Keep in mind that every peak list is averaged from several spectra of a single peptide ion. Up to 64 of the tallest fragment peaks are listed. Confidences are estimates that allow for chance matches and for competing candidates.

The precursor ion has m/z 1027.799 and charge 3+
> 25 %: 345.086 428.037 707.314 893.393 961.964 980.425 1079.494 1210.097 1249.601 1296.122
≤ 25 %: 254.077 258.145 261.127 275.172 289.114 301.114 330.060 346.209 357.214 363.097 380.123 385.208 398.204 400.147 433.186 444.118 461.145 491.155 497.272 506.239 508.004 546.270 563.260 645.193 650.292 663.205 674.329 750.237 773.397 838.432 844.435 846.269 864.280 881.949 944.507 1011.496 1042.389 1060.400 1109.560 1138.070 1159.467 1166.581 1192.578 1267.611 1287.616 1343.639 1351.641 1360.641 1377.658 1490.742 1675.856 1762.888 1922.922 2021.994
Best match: DSC(+57.02)QGDSGGPVVC(+57.02)SGKLQGIVSWGSGC(+57.02)AQK, secure
Molecular formula: C125H201N39O46S3
Calculated monoisotopic mass: 3080.3750 Da
Residues whose order the peaks leave open: D1-C3, P10-V11, G15-K16, Q29-K30
Peaks accounted for: 275.17: y2, 346.21: y3, 506.24: y4, 563.26: y5, 650.29: y6, 707.31: y7, 893.39: y8, 980.43: y9, 1079.49: y10, 1192.58: y11, 1249.60: y12, 1377.66: y13, 1490.74: y14, 1675.86: y16, 838.43: y16++, 1762.89: y17, 881.95: y17++, 1922.92: y18, 961.96: y18++, 2021.99: y19, 1011.50: y19++, 1109.56: y21++, 1138.07: y22++, 1166.58: y23++, 1210.10: y24++, 1267.61: y25++, 1296.12: y26++, 363.10: b3, 491.16: b4, 663.21: b6, 750.24: b7, 864.28: b9, 1060.40: b11, 1159.47: b12, 258.15: y2-NH3, 1360.64: y13-NH3, 1287.62: y26-NH3++, 1351.64: y27-NH3++, 345.09: b3-H2O, 645.19: b6-H2O, 846.27: b9-H2O, 1042.39: b11-H2O, 301.11: QGD internal, 357.21: GIVS internal, 433.19: C(+57.02)SGK internal, 461.15: C(+57.02)QGD internal

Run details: Sample organism: Escherichia coli. Ion dissociation was performed by HCD.